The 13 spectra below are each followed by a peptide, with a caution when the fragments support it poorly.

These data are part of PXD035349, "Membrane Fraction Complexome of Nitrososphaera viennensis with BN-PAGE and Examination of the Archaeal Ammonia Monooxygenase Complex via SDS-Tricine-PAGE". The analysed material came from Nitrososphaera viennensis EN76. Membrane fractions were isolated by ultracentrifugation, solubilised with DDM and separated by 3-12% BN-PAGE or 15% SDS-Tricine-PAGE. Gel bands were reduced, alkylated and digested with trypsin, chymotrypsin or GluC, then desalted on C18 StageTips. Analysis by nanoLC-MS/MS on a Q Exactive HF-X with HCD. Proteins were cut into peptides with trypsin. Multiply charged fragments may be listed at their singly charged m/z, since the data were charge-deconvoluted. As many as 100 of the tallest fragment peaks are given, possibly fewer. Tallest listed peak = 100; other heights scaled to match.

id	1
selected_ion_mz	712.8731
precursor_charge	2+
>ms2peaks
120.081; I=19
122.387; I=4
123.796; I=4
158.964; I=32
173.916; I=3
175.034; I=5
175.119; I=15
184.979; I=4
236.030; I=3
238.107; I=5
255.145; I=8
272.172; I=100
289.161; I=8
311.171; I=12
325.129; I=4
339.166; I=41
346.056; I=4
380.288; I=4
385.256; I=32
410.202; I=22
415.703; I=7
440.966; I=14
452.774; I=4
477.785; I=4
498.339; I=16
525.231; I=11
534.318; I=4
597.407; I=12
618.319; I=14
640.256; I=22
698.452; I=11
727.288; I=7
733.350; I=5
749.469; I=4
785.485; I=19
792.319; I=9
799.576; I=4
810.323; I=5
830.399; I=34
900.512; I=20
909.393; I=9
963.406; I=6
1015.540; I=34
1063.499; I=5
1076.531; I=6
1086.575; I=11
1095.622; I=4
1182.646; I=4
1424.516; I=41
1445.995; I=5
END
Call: [-17.0265]-QNLADDSTVLIPR - almost certain, 99%
Modified residues: cyclisation to pyroglutamate on the N-terminus | Elemental formula: C61H101N17O22 | Mass error: +0.7 ppm | Backbone bonds with an ion: 10 of 12 | From protein: ABC-1 domain-containing protein (NVIE_027970, A0A060HKN0) | Order not shown by the fragments: Q1-L3
Annotation:
m/z 175.12: y1
m/z 255.15: y2-NH3
m/z 272.17: y2
m/z 311.17: a3
m/z 339.17: b3
m/z 385.26: y3
m/z 410.20: b4
m/z 498.34: y4
m/z 525.23: b5
m/z 597.41: y5
m/z 640.26: b6
m/z 698.45: y6
m/z 727.29: b7
m/z 785.49: y7
m/z 810.32: b8-H2O
m/z 900.51: y8
m/z 909.39: b9-H2O
m/z 1015.54: y9
m/z 1086.58: y10

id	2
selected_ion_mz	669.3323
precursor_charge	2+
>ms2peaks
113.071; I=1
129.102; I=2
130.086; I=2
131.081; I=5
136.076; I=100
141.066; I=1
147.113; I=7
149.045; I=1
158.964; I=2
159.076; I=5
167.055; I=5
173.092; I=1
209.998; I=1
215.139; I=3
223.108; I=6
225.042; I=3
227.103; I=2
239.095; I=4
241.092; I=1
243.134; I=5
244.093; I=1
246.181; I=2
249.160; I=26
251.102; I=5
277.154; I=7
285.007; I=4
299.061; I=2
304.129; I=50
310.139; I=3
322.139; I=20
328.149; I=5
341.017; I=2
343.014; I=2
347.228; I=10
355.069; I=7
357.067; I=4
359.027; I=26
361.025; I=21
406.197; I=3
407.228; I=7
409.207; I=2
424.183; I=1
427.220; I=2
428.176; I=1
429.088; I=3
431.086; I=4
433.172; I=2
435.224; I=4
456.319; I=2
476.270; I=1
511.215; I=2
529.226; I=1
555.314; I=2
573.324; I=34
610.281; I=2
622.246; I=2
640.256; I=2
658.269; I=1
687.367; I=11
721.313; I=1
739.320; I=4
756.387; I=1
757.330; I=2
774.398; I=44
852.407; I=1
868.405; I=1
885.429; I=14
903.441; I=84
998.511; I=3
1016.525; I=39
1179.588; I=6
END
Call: ASYIESNPETVK - almost certain, 99%
Modified residues: none | Elemental formula: C58H92N14O22 | Mass error: -0.8 ppm | Backbone bonds with an ion: 10 of 11 | From protein: ABC uptake transporter, substrate-binding protein (NVIE_028050, A0A060HUG7) | Order not shown by the fragments: A1-S2
Annotation:
m/z 129.10: y1-H2O
m/z 130.09: y1-NH3
m/z 131.08: a2
m/z 136.08: Imm-Y
m/z 141.07: b2-H2O
m/z 147.11: y1
m/z 159.08: b2
m/z 215.14: internal-IE-CO
m/z 223.11: internal-SY-CO
m/z 227.10: internal-PE
m/z 243.13: internal-IE
m/z 246.18: y2
m/z 249.16: internal-YI-CO
m/z 251.10: internal-SY
m/z 277.15: internal-YI
m/z 304.13: b3-H2O
m/z 310.14: internal-PET-H2O
m/z 322.14: b3
m/z 328.15: internal-PET
m/z 347.23: y3
m/z 406.20: internal-YIE
m/z 407.23: a4
m/z 427.22: internal-PETV
m/z 428.18: internal-ESNP
m/z 435.22: b4
m/z 476.27: y4
m/z 555.31: y5-H2O
m/z 573.32: y5
m/z 687.37: y6
m/z 756.39: y7-H2O
m/z 774.40: y7
m/z 885.43: y8-H2O
m/z 903.44: y8
m/z 998.51: y9-H2O
m/z 1016.53: y9
m/z 1179.59: y10

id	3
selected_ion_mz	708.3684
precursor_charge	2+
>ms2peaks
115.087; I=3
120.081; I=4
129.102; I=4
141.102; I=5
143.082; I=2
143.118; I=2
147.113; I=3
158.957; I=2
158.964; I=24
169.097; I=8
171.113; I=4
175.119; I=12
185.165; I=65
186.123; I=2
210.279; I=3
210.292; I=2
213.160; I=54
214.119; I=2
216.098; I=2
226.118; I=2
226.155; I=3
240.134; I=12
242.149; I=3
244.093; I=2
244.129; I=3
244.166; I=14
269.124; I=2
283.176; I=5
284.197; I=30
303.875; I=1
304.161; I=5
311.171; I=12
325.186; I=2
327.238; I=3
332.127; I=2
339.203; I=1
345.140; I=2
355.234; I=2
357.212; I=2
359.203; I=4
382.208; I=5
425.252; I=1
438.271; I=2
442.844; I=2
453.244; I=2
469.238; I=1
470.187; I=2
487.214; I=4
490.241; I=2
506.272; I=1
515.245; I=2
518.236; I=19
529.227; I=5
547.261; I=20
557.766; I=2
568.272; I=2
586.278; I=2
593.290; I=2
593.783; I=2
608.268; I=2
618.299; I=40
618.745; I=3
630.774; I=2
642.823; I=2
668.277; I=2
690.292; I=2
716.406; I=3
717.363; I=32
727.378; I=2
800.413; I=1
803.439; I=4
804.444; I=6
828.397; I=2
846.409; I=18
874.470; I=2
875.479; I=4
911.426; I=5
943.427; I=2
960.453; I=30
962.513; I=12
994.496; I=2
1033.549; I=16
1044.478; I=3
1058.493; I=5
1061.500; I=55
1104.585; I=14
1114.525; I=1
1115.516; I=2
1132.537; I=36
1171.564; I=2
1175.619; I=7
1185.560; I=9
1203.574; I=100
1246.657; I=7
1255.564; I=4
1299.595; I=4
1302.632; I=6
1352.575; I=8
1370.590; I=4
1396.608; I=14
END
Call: IVAATNEVAGWER - almost certain, 99%
Modified residues: none | Elemental formula: C62H98N18O20 | Mass error: +1.2 ppm | Backbone bonds with an ion: 12 of 12 | From protein: tRNA (guanine(46)-N(7))-methyltransferase (NVIE_015460, A0A060HKM2) | Order not shown by the fragments: none
Annotation:
m/z 115.09: internal-AA-CO
m/z 143.08: internal-AA
m/z 143.12: internal-VA-CO
m/z 171.11: internal-VA
m/z 175.12: y1
m/z 185.17: a2
m/z 213.16: b2
m/z 216.10: internal-TN
m/z 226.12: internal-AAT-H2O
m/z 242.15: internal-VAA
m/z 244.09: internal-NE
m/z 244.13: internal-AAT
m/z 284.20: b3
m/z 304.16: y2
m/z 327.24: a4
m/z 345.14: internal-TNE
m/z 355.23: b4
m/z 438.27: b5-H2O
m/z 490.24: y3
m/z 547.26: y4
m/z 557.77: y10-H2O++
m/z 593.29: y11-H2O++
m/z 593.78: y11-NH3++
m/z 618.30: y5
m/z 642.82: y12-H2O++
m/z 717.36: y6
m/z 828.40: y7-H2O
m/z 846.41: y7
m/z 943.43: y8-NH3
m/z 960.45: y8
m/z 1044.48: y9-NH3
m/z 1061.50: y9
m/z 1114.53: y10-H2O
m/z 1115.52: y10-NH3
m/z 1132.54: y10
m/z 1185.56: y11-H2O
m/z 1203.57: y11
m/z 1302.63: y12

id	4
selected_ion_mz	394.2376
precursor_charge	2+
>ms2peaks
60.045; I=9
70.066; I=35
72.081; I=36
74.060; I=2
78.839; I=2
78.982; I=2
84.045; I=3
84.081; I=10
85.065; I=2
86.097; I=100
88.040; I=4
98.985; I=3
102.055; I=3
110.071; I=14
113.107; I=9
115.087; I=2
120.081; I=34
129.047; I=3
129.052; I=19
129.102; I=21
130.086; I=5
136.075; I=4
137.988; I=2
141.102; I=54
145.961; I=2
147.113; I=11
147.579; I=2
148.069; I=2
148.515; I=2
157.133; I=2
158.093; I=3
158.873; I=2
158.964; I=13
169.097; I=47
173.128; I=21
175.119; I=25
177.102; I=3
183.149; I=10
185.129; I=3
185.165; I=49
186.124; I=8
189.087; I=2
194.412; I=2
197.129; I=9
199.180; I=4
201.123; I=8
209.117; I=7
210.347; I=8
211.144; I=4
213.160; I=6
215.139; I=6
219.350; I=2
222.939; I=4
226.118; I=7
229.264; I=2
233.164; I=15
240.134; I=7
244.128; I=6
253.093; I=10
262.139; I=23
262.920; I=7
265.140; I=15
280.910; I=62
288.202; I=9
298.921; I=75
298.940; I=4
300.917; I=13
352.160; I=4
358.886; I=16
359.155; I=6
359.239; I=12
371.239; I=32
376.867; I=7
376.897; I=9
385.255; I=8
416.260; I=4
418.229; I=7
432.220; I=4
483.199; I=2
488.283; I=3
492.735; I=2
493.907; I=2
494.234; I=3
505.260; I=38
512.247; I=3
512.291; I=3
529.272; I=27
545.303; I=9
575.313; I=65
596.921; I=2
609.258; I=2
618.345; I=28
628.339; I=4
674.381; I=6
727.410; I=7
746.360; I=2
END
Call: LVSEAIR - almost certain, 99%
Modified residues: none | Elemental formula: C34H62N10O11 | Mass error: +0.9 ppm | Backbone bonds with an ion: 6 of 6 | From protein: Uncharacterized protein (NVIE_005330, A0A060HDC1) | Order not shown by the fragments: none
Annotation:
m/z 60.05: Imm-S
m/z 72.08: Imm-V
m/z 84.05: Imm-E-H2O
m/z 86.10: Imm-L/I
m/z 102.06: Imm-E
m/z 158.09: y1-NH3
m/z 175.12: y1
m/z 185.17: a2
m/z 213.16: b2
m/z 288.20: y2
m/z 359.24: y3
m/z 488.28: y4
m/z 575.31: y5
m/z 674.38: y6

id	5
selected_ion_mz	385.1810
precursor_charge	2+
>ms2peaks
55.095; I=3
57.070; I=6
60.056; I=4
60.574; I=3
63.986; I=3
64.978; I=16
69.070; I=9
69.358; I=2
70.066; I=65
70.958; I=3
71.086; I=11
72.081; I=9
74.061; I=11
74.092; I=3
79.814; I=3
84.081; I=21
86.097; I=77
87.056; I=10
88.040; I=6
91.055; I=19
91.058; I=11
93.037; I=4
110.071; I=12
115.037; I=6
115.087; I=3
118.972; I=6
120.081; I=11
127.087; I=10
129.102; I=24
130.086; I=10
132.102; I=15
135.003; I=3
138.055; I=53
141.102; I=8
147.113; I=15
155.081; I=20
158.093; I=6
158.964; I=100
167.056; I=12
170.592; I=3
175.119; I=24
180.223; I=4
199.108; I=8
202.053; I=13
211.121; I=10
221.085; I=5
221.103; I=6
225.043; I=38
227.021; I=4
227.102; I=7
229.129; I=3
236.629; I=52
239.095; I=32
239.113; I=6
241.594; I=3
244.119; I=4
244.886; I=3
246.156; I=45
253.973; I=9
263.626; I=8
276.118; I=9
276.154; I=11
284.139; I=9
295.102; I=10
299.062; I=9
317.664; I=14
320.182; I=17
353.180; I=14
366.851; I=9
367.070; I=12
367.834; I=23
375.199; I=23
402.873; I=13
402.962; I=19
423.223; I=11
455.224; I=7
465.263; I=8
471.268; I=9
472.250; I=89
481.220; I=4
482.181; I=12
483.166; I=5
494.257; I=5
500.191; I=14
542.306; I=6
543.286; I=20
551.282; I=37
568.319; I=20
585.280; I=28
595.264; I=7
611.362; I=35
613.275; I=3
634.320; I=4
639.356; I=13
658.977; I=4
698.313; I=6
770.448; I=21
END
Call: AM[+15.9949]GAFEK - highly likely, 90%
Modified residues: oxidation on M2 | Elemental formula: C33H52N8O11S | Mass error: -0.2 ppm | Backbone bonds with an ion: 6 of 6 | From protein: DUF1512 domain-containing protein (NVIE_007830, A0A060HP75) | Order not shown by the fragments: none
Annotation:
m/z 84.08: Imm-K-NH3
m/z 120.08: Imm-F
m/z 129.10: y1-H2O
m/z 130.09: y1-NH3
m/z 147.11: y1
m/z 155.08: b2-CH4SO
m/z 276.15: y2
m/z 353.18: precursor-CH4SO++
m/z 423.22: y3
m/z 494.26: y4
m/z 551.28: y5
m/z 634.32: y6-CH4SO
m/z 698.31: y6

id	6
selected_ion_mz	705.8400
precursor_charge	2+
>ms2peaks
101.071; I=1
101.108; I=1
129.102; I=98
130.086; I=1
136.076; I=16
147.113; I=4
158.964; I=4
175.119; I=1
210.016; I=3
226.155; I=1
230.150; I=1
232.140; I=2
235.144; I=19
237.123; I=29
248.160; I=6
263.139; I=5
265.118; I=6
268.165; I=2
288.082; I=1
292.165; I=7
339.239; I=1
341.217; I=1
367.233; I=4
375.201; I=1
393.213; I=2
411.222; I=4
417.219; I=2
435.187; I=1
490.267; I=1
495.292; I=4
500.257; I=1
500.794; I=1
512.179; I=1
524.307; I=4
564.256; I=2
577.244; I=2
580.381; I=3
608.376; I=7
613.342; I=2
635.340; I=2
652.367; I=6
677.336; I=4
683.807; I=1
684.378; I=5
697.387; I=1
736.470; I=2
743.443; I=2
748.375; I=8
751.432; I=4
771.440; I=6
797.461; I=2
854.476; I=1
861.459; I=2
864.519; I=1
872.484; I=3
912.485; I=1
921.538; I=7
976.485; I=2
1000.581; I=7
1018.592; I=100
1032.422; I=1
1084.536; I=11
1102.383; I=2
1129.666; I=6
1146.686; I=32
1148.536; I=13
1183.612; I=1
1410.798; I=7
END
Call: YVGDDIAIM[+15.9949]NAGR - almost certain, 99%
Modified residues: oxidation on M9 | Elemental formula: C59H95N17O21S | Mass error: +3.2 ppm | Backbone bonds with an ion: 9 of 12 | From protein: Peptide/opine/nickel ABC uptake transporter, ATP-binding protein (appF, A0A060HRQ3) | Order not shown by the fragments: Y1-V2, G3-D4, N10-A11
Annotation:
m/z 136.08: Imm-Y
m/z 175.12: y1
m/z 232.14: y2
m/z 235.14: a2
m/z 263.14: b2
m/z 292.17: a3
m/z 417.22: y4
m/z 435.19: b4
m/z 500.26: y5-CH4SO
m/z 564.26: y5
m/z 613.34: y6-CH4SO
m/z 677.34: y6
m/z 684.38: y7-CH4SO
m/z 748.38: y7
m/z 797.46: y8-CH4SO
m/z 861.46: y8
m/z 912.49: y9-CH4SO
m/z 976.49: y9
m/z 1084.54: y11-CH4SO
m/z 1148.54: y11
m/z 1183.61: y12-CH4SO

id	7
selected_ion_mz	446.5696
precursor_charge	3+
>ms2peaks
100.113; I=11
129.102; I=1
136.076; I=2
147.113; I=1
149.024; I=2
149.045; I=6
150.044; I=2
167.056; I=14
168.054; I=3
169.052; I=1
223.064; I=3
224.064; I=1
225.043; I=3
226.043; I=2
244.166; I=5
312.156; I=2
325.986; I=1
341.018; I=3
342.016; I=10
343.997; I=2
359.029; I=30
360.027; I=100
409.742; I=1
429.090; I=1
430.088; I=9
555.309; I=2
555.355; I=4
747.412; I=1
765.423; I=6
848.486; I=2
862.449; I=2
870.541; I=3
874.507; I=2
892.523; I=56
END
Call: DKLVADYVETGK - about even, 60%
Annotation:
m/z 129.10: y1-H2O
m/z 136.08: Imm-Y
m/z 147.11: y1

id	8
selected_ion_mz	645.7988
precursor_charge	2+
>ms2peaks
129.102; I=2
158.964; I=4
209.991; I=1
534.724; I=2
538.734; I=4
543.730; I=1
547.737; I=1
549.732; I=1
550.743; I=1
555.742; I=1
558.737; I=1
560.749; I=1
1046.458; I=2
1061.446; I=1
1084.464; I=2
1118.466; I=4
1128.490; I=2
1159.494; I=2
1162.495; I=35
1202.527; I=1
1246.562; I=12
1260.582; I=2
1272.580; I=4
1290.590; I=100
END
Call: KDLQESDGDRQ - about even, 60%
Annotation:
m/z 1162.50: y10
m/z 1290.59: precursor

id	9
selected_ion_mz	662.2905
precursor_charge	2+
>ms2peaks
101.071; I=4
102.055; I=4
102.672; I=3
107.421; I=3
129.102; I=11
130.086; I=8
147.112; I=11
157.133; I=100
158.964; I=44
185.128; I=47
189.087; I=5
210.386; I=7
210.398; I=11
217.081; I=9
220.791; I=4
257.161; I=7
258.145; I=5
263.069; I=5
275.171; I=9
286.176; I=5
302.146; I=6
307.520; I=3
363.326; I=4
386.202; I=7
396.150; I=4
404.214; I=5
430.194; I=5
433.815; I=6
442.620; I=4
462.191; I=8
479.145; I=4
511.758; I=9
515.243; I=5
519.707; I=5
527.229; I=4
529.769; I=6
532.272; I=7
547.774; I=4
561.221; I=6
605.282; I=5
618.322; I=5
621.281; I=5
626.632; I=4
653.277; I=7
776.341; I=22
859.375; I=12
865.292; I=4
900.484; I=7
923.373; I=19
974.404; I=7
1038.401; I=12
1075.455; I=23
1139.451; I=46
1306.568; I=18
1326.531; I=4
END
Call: AITDM[+15.9949]DEQEQK - almost certain, 99%
Modified residues: oxidation on M5 | Elemental formula: C52H86N14O24S | Mass error: +0.3 ppm | Backbone bonds with an ion: 8 of 10 | From protein: Uncharacterized protein (NVIE_022620, A0A060HIW9) | Order not shown by the fragments: A1-I2, D6-E7
Annotation:
m/z 101.07: Imm-Q
m/z 102.06: Imm-E
m/z 129.10: y1-H2O
m/z 130.09: y1-NH3
m/z 147.11: y1
m/z 157.13: a2
m/z 185.13: b2
m/z 189.09: internal-TD-CO
m/z 217.08: internal-TD
m/z 257.16: y2-H2O
m/z 258.15: y2-NH3
m/z 263.07: internal-DM[+15.9949]
m/z 275.17: y2
m/z 286.18: b3
m/z 386.20: y3-H2O
m/z 404.21: y3
m/z 430.19: y7-CH4SO++
m/z 462.19: y7++
m/z 479.15: internal-TDM[+15.9949]D
m/z 515.24: y4-NH3
m/z 519.71: y8++
m/z 532.27: y4
m/z 561.22: y9-H2O++
m/z 653.28: precursor-H2O++
m/z 776.34: y6
m/z 859.38: y7-CH4SO
m/z 923.37: y7
m/z 974.40: y8-CH4SO
m/z 1038.40: y8
m/z 1075.46: y9-CH4SO
m/z 1139.45: y9

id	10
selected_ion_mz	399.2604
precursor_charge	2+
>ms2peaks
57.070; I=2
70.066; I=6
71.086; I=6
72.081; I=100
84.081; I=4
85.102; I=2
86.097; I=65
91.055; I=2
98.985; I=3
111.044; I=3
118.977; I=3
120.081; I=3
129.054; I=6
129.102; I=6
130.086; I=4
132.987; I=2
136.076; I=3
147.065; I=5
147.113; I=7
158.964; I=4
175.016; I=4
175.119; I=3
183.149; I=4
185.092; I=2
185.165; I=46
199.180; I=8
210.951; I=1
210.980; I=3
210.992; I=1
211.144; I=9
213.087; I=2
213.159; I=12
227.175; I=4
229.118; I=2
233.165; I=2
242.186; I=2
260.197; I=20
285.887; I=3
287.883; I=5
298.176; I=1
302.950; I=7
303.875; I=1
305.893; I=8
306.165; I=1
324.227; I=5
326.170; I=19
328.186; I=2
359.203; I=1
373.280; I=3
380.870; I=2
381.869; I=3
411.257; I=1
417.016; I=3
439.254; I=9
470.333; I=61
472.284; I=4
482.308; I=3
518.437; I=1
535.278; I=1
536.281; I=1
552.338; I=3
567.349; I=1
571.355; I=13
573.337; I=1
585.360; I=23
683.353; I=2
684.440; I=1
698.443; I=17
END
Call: VLDPIIK - almost certain, 99%
Modified residues: none | Elemental formula: C38H68N8O10 | Mass error: +0.5 ppm | Backbone bonds with an ion: 6 of 6 | From protein: Putative oxidoreductase, short chain dehydrogenase/reductase family (NVIE_012320, A0A060HJM9) | Order not shown by the fragments: none
Annotation:
m/z 70.07: Imm-P
m/z 72.08: Imm-V
m/z 84.08: Imm-K-NH3
m/z 86.10: Imm-L/I
m/z 129.10: y1-H2O
m/z 130.09: y1-NH3
m/z 147.11: y1
m/z 183.15: internal-PI-CO
m/z 185.09: internal-DP-CO
m/z 185.17: a2
m/z 199.18: internal-II-CO
m/z 211.14: internal-PI
m/z 213.09: internal-DP
m/z 213.16: b2
m/z 227.18: internal-II
m/z 229.12: internal-LD
m/z 242.19: y2-H2O
m/z 260.20: y2
m/z 324.23: internal-PII
m/z 326.17: internal-LDP
m/z 328.19: b3
m/z 373.28: y3
m/z 439.25: internal-LDPI
m/z 470.33: y4
m/z 567.35: y5-H2O
m/z 585.36: y5
m/z 698.44: y6

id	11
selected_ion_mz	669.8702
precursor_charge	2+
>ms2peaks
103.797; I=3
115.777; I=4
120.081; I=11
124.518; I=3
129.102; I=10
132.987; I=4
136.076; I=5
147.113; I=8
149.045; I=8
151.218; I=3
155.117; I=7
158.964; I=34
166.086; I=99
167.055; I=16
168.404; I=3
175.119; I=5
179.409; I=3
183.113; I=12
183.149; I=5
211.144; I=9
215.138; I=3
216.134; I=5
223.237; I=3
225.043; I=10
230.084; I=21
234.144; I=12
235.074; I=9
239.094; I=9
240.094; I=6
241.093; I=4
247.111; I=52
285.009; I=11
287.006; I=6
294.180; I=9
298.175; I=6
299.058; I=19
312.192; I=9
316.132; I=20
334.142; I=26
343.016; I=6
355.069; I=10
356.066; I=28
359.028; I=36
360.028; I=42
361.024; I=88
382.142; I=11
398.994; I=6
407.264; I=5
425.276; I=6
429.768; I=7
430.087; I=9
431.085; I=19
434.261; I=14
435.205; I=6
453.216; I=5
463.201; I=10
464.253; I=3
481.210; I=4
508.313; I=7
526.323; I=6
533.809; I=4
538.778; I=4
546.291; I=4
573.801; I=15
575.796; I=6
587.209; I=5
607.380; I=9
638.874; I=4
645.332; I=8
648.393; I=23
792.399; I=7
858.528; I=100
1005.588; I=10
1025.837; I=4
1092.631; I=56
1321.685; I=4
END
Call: VM[+15.9949]SFPITITVSK - almost certain, 99%
Modified residues: oxidation on M2 | Elemental formula: C61H103N13O18S | Mass error: -0.5 ppm | Backbone bonds with an ion: 8 of 11 | From protein: Uncharacterized protein (NVIE_028890, A0A060HPV5) | Order not shown by the fragments: V1-M2, P5-I6, T9-V10
Annotation:
m/z 120.08: Imm-F
m/z 129.10: y1-H2O
m/z 147.11: y1
m/z 183.11: b2-CH4SO
m/z 216.13: y2-H2O
m/z 234.14: y2
m/z 247.11: b2
m/z 294.18: internal-PIT-H2O
m/z 312.19: internal-PIT
m/z 316.13: b3-H2O
m/z 334.14: b3
m/z 382.14: internal-M[+15.9949]SF
m/z 425.28: internal-PITI
m/z 429.77: y8++
m/z 434.26: y4
m/z 453.22: a4
m/z 463.20: b4-H2O
m/z 481.21: b4
m/z 526.32: internal-PITIT
m/z 648.39: y6
m/z 792.40: b7
m/z 858.53: y8
m/z 1005.59: y9
m/z 1092.63: y10

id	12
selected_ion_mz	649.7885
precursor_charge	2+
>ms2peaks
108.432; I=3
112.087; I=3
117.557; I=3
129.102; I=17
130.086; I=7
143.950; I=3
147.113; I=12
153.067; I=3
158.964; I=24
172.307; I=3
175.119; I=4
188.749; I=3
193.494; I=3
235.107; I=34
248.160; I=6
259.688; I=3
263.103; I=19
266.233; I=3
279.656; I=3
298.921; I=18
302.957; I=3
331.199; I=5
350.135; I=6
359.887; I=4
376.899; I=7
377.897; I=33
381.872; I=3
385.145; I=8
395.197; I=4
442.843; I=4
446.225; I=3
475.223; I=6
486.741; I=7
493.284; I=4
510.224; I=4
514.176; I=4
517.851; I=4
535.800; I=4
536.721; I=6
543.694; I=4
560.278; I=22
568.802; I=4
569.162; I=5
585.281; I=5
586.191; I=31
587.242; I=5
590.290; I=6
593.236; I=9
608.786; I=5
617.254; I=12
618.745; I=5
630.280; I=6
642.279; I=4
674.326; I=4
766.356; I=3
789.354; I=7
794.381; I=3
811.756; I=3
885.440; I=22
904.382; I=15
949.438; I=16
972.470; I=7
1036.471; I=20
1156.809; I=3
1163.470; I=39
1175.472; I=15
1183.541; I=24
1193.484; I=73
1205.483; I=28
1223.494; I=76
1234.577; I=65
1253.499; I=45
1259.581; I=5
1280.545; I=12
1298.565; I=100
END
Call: DFSPARDDM[+15.9949]TK - almost certain, 99%
Modified residues: oxidation on M9 | Elemental formula: C53H83N15O21S | Mass error: +1.2 ppm | Backbone bonds with an ion: 8 of 10 | From protein: Exosome complex RNA-binding protein (ecr, A0A060HLZ5) | Order not shown by the fragments: P4-R6
Annotation:
m/z 112.09: Imm-R-NH3
m/z 129.10: y1-H2O
m/z 130.09: y1-NH3
m/z 147.11: y1
m/z 235.11: a2
m/z 248.16: y2
m/z 263.10: b2
m/z 331.20: y3-CH4SO
m/z 350.14: b3
m/z 395.20: y3
m/z 446.23: y4-CH4SO
m/z 475.22: y8++
m/z 510.22: y4
m/z 674.33: b6
m/z 789.35: b7
m/z 885.44: y8-CH4SO
m/z 904.38: b8
m/z 949.44: y8
m/z 972.47: y9-CH4SO
m/z 1036.47: y9
m/z 1183.54: y10
m/z 1298.57: precursor

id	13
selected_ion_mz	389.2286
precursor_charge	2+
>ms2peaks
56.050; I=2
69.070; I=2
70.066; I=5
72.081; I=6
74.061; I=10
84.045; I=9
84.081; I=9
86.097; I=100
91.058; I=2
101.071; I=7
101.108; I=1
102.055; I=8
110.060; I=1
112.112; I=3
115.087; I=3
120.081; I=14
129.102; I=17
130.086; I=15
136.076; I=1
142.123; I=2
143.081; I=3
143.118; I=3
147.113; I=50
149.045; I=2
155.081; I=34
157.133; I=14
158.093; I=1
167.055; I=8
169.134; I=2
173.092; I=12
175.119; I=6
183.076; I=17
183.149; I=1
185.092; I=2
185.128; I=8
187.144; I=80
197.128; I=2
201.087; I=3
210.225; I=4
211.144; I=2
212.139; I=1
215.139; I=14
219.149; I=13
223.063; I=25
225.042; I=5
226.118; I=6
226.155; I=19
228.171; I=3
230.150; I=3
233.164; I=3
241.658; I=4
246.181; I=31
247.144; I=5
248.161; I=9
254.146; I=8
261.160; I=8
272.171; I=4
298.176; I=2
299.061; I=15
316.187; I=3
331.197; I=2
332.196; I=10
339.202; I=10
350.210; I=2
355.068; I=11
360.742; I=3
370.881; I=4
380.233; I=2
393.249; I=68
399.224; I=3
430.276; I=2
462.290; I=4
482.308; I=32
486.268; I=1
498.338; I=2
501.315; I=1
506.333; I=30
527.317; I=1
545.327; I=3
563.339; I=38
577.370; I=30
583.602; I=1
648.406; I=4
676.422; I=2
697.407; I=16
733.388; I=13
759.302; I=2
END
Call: EAALFVK - almost certain, 99%
Modified residues: none | Elemental formula: C37H60N8O10 | Mass error: -0.8 ppm | Backbone bonds with an ion: 6 of 6 | From protein: Peptidase (NVIE_000010, A0A060HLW8) | Order not shown by the fragments: none
Annotation:
m/z 72.08: Imm-V
m/z 84.05: Imm-E-H2O
m/z 84.08: Imm-K-NH3
m/z 86.10: Imm-L/I
m/z 101.11: Imm-K
m/z 102.06: a1
m/z 115.09: internal-AA-CO
m/z 120.08: Imm-F
m/z 129.10: y1-H2O
m/z 130.09: y1-NH3
m/z 143.08: internal-AA
m/z 147.11: y1
m/z 157.13: internal-AL-CO
m/z 173.09: a2
m/z 183.08: b2-H2O
m/z 185.13: internal-AL
m/z 201.09: b2
m/z 219.15: internal-FV-CO
m/z 228.17: y2-H2O
m/z 233.16: internal-LF-CO
m/z 246.18: y2
m/z 247.14: internal-FV
m/z 261.16: internal-LF
m/z 332.20: internal-ALF
m/z 393.25: y3
m/z 506.33: y4
m/z 577.37: y5
m/z 648.41: y6